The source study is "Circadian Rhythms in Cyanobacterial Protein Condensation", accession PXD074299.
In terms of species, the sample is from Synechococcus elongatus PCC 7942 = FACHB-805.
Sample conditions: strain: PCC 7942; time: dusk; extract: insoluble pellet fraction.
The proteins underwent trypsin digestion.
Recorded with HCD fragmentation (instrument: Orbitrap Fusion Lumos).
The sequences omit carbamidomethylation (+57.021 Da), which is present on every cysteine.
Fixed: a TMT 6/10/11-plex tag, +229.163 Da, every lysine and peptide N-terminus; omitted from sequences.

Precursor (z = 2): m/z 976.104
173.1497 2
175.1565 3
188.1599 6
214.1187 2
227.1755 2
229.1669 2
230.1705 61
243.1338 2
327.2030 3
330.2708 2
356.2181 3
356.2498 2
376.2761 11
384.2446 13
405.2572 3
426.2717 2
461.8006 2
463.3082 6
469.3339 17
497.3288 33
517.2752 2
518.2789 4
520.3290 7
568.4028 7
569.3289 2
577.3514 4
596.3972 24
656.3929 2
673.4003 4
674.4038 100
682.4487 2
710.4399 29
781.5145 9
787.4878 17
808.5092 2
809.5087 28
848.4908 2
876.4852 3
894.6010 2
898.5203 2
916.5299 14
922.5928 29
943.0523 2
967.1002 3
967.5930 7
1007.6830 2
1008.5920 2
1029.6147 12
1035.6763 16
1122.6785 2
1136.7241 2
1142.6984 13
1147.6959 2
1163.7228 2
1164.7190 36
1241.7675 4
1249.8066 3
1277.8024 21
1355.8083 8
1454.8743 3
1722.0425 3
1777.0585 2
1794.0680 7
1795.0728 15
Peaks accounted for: y1 +K = 376.2761 | y2 +S = 463.3082 | y3 +G = 520.3290 | y4 +G = 577.3514 | y5 +P = 674.4038 | y6 +I = 787.4878 | y7 +E = 916.5299 | y8 +I = 1029.6147 | y9 +L = 1142.6984 | y10 +V = 1241.7675 | y11 +N = 1355.8083 | y12 +V = 1454.8743 | b2 +PG = 384.2446 | b3 +L = 497.3288 | b4 +V = 596.3972 | b5 +N = 710.4399 | b6 +V = 809.5087 | b7 +L = 922.5928 | b8 +I = 1035.6763 | b9 +E = 1164.7190 | b10 +I = 1277.8024 | y5-18 = 656.3929 | y7-18 = 898.5203 | b9-17 = 1147.6959 | a2 = 356.2498 | a3 = 469.3339 | a4 = 568.4028 | a5 = 682.4487 | a6 = 781.5145 | a7 = 894.6010 | a8 = 1007.6830 | a9 = 1136.7241 | a10 = 1249.8066 | p-18^2 = 967.1002 | p-17^2 = 967.5930 | internal-VN = 214.1187 | internal-LI = 227.1755 | internal-IE = 243.1338 | internal-LVN = 327.2030 | internal-LIE = 356.2181 | internal-LVNV = 426.2717 | tag ion = 230.1705
Putative peptide: PGLVNVLIEIPGGSK
P(correct): 0.99
PTMs: only the fixed ones
Backbone bonds with an ion: 13 of 14
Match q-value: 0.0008
Observed mass: 1950.193 Da